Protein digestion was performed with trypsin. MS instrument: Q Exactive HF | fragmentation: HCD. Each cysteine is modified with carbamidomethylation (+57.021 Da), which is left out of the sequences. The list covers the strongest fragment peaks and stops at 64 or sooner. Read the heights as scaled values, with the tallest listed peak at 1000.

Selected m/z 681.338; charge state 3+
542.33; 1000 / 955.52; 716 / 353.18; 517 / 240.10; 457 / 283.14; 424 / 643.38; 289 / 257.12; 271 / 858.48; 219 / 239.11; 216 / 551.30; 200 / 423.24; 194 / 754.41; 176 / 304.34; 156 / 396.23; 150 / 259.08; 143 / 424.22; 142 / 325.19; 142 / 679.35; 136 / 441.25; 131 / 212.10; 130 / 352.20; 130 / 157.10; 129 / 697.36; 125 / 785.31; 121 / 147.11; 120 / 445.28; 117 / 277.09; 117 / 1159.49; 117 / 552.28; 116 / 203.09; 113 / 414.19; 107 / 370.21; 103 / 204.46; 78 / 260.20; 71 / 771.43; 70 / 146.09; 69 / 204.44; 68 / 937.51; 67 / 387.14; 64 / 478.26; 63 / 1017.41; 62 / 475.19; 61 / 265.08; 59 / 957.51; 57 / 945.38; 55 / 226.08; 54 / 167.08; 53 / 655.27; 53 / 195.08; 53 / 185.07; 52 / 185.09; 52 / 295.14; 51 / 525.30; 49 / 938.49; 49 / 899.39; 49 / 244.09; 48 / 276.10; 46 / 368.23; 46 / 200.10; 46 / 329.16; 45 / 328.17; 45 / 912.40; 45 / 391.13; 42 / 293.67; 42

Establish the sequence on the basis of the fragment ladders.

The uncharged mass of the precursor at m/z 681.338 (3+) is 2040.992 Da.

From a start of water plus a proton (19.018), the y ions read from the C-terminal end:
y1 147.11: +128.09 = K
y2 260.20: +113.09 = L/I
y4 445.28: +185.08 = perhaps A + N, or G + Q (order unknown)
y5 542.33: +97.05 = P
y6 643.38: +101.05 = T
y7 771.43: +128.05 = Q
y8 858.48: +87.05 = S
y9 955.52: +97.04 = P
What remains between the final y ion and the whole peptide (MH+)? 1086.48 = unidentified residues

From the N-terminus, the b series, with one proton (1.007) as its origin:
b2 257.12: +256.11 = tentatively Q + Q
b3 370.21: +113.09 = L/I
b4 441.25: +71.04 = A
b6 697.36: +256.11 = tentatively Q + Q

Between the cleavages of b 697.36 and y 955.52, by the precursor mass: 390.13 = unidentified residues

These singly charged ions give only part of the sequence: <gap 256.11>LA<gap 256.11><gap 390.13>PSQTP<gap 185.08>LK. I and L are not distinguished.

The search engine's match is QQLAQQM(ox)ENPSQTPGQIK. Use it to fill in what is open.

256.11 Da is QQ, whose residues add up to 256.117.
256.11 Da is QQ, whose residues add up to 256.117.
390.13 Da is M(ox)EN, whose residues add up to 390.121.
185.08 Da is GQ, whose residues add up to 185.080.
The whole peptide comes to 2040.990 Da, against 2040.992 measured.

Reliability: 99%
Matched peaks: y5 at 542.33 | y9 at 955.52 | b3-NH3 at 353.18 | b2-NH3 at 240.10 | int(PGQ) at 283.14 | y6 at 643.38 | b2 at 257.12 | y8 at 858.48 | b2-H2O at 239.11 | b5-H2O at 551.30 | b4-H2O at 423.24 | y7-NH3 at 754.41 | int(PGQI) at 396.23 | int(M(ox)E-H2O) at 259.08 | b4-NH3 at 424.22 | b6-H2O at 679.35 | b4 at 441.25 | int(NP) at 212.10 | b3-H2O at 352.20 | int(PS-CO) at 157.10 | b6 at 697.36 | y1 at 147.11 | y4 at 445.28 | int(M(ox)E) at 277.09 | b5-NH3 at 552.28 | int(PSQT) at 414.19 | b3 at 370.21 | y2 at 260.20 | y7 at 771.43 | y9-H2O at 937.51 | y9++ at 478.26 | int(AQQM(ox)) at 475.19 | int(EN-H2O) at 226.08 | int(PS-H2O) at 167.08 | int(PS) at 185.09 | y5-NH3 at 525.30 | y9-NH3 at 938.49 | int(EN) at 244.09 | int(QM(ox)) at 276.10 | int(AQ) at 200.10 | int(M(ox)EN) at 391.13